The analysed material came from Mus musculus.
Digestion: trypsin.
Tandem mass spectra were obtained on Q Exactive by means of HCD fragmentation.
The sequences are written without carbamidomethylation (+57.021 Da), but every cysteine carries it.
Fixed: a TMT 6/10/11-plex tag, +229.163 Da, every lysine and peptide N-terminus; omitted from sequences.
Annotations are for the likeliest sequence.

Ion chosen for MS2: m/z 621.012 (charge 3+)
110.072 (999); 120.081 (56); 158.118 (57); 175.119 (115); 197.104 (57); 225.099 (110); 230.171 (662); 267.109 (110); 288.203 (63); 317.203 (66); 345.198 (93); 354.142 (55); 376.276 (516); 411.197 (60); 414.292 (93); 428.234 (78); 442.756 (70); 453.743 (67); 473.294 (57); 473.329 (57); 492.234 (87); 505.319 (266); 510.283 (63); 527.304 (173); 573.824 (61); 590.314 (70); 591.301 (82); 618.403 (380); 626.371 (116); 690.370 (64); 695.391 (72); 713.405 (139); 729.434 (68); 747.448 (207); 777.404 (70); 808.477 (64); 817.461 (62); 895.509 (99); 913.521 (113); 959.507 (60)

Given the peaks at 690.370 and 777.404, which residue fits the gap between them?
That is a gap of 87.034, so it matches serine (S) (residue mass 87.032).

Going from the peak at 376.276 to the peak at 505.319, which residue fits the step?
The gap equals 129.043 and corresponds to glutamate (E), which has a residue mass of 129.043.

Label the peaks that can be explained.
y_1 +K 376.276 | y_2 +E 505.319 | y_3 +L 618.403 | y_4 +E 747.448 | y_5++ +H 442.756 | b_1 +D 345.198 | b_2 +M(ox) 492.234 | b_3 +V 591.301 | b_4 +V 690.370 | b_5 +S 777.404 | y_4-H2O 729.434 | b_2-CH4SO 428.234 | b_3-CH4SO 527.304 | b_4-CH4SO 626.371 | b_5-CH4SO 713.405 | b_7-CH4SO 913.521 | b_7-H2O 959.507 | a_1 317.203 | internal-SH-CO 197.104 | internal-SH 225.099 | internal-HE 267.109 | internal-SHE 354.142 | immonium H 110.072 | whole tag 230.171

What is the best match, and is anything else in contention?
#1 DM(ox)VVSLSHELEK: secure, 99%